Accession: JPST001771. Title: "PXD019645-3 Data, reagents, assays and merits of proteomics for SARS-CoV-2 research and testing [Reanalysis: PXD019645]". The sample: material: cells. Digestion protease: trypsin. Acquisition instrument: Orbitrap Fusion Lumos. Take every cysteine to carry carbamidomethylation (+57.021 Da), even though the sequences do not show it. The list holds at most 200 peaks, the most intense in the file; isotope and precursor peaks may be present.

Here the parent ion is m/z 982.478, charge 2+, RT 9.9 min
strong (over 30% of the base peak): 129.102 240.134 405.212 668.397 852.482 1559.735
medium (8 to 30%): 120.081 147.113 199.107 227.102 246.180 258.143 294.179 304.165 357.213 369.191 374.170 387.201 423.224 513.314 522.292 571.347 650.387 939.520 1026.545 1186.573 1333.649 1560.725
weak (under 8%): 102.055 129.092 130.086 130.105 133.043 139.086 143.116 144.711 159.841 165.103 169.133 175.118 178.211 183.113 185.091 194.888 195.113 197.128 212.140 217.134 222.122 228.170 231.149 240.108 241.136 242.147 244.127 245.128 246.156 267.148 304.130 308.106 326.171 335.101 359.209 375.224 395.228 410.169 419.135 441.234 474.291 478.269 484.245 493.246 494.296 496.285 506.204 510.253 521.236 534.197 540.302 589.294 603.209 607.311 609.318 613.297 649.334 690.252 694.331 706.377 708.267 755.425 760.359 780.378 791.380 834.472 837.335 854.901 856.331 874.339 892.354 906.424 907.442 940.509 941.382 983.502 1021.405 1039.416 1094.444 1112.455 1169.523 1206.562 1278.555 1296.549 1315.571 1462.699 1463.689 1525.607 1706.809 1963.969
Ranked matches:
#1 EKFPEFCSSPSPPVEVK (prob. 0.99)
PTMs: only the fixed ones; Theoretical neutral mass: 1962.9397 Da; Matched intensity: 76%; Bond coverage: 15 of 16; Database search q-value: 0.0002
Peak annotations: 147.113 is y_1+; 246.180 is y_2+; 375.224 is y_3+; 474.291 is y_4+; 571.347 is y_5+; 668.397 is y_6+; 755.425 is y_7+; 852.482 is y_8+; 939.520 is y_9+; 1026.545 is y_10+; 1186.573 is y_11+; 1333.649 is y_12+; 1462.699 is y_13+; 1559.735 is y_14+; 780.378 is y_14++; 1706.809 is y_15+; 258.143 is b_2+; 405.212 is b_3+; 1112.455 is b_9+; 1296.549 is b_11+; 129.102 is y_1-H2O+; 130.086 is y_1-NH3+; 228.170 is y_2-H2O+; 357.213 is y_3-H2O+; 650.387 is y_6-H2O+; 834.472 is y_8-H2O+; 240.134 is b_2-H2O+; 387.201 is b_3-H2O+; 613.297 is b_5-H2O+; 760.359 is b_6-H2O+; 1094.444 is b_9-H2O+; 1278.555 is b_11-H2O+; 102.055 is a_1+; 169.133 is internal PV-CO; 185.091 is internal SP; 195.113 is internal PP; 197.128 is internal PV; 199.107 is internal PE-CO; 217.134 is internal FP-CO; 227.102 is internal PE; 245.128 is internal FP; 294.179 is internal PPV; 308.106 is internal FC; 326.171 is internal PVE; 335.101 is internal CSS; 374.170 is internal FPE; 423.224 is internal PPVE; 478.269 is internal PSPPV; 521.236 is internal FPEF; 522.292 is internal PPVEV; 607.311 is internal PSPPVE; 708.267 is internal PEFCSS; 120.081 is imm. F; 133.043 is imm. C(cam); 130.105 is y_1-H2O+ isotope; 241.136 is b_2-H2O+ isotope